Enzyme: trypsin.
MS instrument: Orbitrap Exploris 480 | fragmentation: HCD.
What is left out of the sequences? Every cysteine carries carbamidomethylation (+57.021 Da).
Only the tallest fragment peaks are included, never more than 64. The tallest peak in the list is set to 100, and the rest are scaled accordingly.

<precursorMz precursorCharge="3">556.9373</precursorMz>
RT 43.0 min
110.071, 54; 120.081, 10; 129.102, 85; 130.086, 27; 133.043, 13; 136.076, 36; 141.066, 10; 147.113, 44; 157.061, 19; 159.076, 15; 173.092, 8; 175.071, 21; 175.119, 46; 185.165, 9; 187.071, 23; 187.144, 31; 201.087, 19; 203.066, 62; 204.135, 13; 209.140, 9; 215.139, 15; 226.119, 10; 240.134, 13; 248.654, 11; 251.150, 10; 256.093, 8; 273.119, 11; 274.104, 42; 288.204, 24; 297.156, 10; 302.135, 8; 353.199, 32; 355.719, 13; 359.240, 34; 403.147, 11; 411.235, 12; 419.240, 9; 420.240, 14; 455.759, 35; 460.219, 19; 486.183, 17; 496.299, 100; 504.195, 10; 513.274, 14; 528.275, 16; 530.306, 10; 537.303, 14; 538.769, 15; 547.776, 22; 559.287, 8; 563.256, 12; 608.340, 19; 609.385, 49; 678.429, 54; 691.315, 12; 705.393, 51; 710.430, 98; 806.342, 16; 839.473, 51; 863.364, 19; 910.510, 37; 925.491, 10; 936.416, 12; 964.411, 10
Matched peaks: 129.10 [y1-H2O], 130.09 [y1-NH3], 136.08 [Imm-Y], 147.11 [y1], 353.20 [y7++], 537.30 [y5], 563.26 [b4], 608.34 [y6], 691.32 [b5], 705.39 [y7], 806.34 [b6], 863.36 [b7], 936.42 [a8], 964.41 [b8]
Sequence: ERNYQDGTPAGAYVK
Posterior probability: 0.99
Not ruled out: none found
Modifications: none
Chemical formula: C72H109N21O25
Precursor error: -0.2 ppm
Explained intensity: 25%
Backbone bonds with an ion: 8 of 14
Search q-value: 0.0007